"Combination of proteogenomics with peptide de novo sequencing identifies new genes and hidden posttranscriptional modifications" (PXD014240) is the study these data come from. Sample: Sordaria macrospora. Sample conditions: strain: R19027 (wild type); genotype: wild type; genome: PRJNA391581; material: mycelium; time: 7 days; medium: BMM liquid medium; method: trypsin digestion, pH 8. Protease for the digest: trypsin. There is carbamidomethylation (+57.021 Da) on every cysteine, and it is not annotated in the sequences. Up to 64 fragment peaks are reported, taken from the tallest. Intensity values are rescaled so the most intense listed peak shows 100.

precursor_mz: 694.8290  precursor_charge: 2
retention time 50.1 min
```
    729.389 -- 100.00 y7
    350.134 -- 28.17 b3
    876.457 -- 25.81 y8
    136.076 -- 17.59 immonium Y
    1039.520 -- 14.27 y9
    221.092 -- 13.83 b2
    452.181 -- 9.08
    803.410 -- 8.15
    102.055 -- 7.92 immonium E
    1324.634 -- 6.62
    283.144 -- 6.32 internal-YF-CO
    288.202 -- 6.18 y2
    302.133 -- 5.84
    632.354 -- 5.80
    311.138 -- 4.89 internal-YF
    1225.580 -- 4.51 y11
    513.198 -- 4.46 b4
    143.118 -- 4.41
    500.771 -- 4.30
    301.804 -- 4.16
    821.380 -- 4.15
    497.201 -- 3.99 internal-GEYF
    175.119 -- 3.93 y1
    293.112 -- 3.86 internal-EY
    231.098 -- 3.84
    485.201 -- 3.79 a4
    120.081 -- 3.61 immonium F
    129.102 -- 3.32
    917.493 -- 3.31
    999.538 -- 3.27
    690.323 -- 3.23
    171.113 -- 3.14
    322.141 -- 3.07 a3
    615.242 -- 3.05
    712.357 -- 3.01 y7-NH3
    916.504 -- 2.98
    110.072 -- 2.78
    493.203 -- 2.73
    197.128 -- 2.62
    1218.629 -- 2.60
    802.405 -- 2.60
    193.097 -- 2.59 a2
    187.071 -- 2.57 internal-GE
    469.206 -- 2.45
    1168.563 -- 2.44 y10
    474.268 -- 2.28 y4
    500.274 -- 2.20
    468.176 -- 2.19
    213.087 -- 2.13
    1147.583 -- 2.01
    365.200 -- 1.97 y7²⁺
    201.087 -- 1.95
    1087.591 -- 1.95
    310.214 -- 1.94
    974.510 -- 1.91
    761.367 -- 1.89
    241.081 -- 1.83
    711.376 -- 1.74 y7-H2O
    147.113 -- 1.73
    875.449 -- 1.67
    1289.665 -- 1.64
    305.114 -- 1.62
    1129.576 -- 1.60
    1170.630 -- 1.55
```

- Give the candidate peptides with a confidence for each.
  YGEYFPGTGELR (secure)

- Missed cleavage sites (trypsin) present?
  No missed sites.

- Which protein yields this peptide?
  histone deacetylase (SMACR_01503, A0A8S8ZF22), residues 218 to 229.

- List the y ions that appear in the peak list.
  y1, y2, y4, y7, y8, y9, y10 and y11.